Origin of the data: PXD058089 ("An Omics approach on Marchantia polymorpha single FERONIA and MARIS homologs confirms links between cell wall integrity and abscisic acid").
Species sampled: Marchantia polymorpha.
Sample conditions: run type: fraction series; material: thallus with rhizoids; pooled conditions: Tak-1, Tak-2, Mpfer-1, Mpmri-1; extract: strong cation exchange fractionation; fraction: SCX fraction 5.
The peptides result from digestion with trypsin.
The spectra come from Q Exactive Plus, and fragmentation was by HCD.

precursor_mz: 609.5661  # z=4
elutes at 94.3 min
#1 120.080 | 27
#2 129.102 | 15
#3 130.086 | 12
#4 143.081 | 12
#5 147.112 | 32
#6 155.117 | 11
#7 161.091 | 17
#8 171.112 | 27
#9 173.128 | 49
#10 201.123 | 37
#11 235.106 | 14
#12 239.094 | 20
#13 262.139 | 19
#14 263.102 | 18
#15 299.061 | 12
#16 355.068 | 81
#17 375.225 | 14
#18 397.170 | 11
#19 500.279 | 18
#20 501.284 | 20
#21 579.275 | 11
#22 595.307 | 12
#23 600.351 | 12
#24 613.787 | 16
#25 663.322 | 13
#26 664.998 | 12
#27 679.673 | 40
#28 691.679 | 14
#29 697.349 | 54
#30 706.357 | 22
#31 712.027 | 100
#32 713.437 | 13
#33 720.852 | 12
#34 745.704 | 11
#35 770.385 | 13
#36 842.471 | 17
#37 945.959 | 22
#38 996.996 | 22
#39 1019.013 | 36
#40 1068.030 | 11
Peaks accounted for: y1 at 147.112, y2 at 262.139, y3 at 375.225, y11(2+) at 613.787, y13(2+) at 720.852, y14(2+) at 770.385, y19(2+) at 1019.013, b2 at 201.123, y1-18 at 129.102, y1-17 at 130.086, a2 at 173.128, internal-PPSD at 397.170, internal-PPSDVV at 595.307, immonium F at 120.080
Best candidate: LSTPPSDVVVLTPANFDAVVLDK + a calcium ion in place of two protons (+37.947 Da) (site open), weak